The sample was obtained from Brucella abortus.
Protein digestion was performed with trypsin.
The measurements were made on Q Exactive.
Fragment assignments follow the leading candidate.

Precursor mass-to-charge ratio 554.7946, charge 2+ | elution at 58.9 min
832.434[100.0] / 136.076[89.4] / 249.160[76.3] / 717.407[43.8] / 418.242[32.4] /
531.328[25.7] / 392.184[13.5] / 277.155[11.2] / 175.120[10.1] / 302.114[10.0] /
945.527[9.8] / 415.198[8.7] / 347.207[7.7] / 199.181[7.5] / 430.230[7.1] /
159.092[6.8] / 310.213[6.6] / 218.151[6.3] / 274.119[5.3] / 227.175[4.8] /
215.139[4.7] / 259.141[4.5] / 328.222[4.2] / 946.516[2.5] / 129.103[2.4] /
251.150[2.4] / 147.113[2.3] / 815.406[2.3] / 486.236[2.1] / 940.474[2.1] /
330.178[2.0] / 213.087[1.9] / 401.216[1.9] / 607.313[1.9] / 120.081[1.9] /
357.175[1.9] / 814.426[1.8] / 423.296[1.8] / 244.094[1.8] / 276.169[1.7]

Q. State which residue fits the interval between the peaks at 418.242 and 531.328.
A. For a gap of 113.086, the match is leucine or isoleucine (L/I), with residue mass 113.084.

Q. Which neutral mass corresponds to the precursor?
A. That works out to 1107.575 Da: (m/z − 1.00728) × 2.

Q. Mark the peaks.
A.
- y1 +R, 175.120
- y2 +T, 276.169
- y3 +A, 347.207
- y4 +A, 418.242
- y5 +L, 531.328
- y6 +W, 717.407
- y7 +D, 832.434
- y8 +I, 945.527
- b2 +YI, 277.155
- b3 +D, 392.184
- y3-NH3, 330.178
- y4-NH3, 401.216
- y7-H2O, 814.426
- b7-H2O, 815.406
- a2, 249.160
- int DW-CO, 274.119
- int DW, 302.114
- int IDW, 415.198
- int DWLA, 486.236
- imm. Y, 136.076
- imm. W, 159.092

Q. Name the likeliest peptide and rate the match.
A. YIDWLAATR [0.99]

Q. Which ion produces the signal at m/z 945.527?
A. mz=945.527; ion=y8; description=the last 8 residues (IDWLAATR), charge 1+

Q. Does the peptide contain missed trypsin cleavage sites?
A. Zero.